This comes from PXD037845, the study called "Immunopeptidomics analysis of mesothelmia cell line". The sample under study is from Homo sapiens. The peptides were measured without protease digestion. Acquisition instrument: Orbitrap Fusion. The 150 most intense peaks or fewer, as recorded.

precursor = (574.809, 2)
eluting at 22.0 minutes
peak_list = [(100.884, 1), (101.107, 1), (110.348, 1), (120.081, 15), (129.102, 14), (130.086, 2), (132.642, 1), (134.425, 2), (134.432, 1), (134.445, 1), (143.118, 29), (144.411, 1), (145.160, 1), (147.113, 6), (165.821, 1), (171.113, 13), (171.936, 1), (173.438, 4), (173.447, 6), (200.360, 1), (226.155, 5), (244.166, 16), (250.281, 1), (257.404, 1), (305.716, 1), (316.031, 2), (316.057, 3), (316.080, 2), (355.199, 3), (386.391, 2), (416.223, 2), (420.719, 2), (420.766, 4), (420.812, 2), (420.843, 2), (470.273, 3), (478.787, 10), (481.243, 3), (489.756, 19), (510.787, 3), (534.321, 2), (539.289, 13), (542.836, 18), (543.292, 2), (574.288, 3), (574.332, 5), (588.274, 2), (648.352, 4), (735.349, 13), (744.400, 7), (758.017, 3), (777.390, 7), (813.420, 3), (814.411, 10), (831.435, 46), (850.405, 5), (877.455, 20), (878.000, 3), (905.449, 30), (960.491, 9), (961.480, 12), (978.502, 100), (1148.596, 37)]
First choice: AVFSSREQPK [almost certain]
Modifications: none | Formula: C50H81N15O16 | Matched intensity: 71% | Bonds covered: 8 of 9 | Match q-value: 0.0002
Ions assigned: y1 147.11; y2 244.17; y6 744.40; y7 831.44; y7(2+) 416.22; y8 978.50; y8(2+) 489.76; y9(2+) 539.29; b2 171.11; b6 648.35; b7 777.39; b8 905.45; y1-H2O 129.10; y1-NH3 130.09; y2-H2O 226.16; y3-NH3 355.20; y7-H2O 813.42; y7-NH3 814.41; y8-H2O 960.49; y8-NH3 961.48; y8-NH3(2+) 481.24; a2 143.12; a8 877.46; imm. K 101.11; imm. F 120.08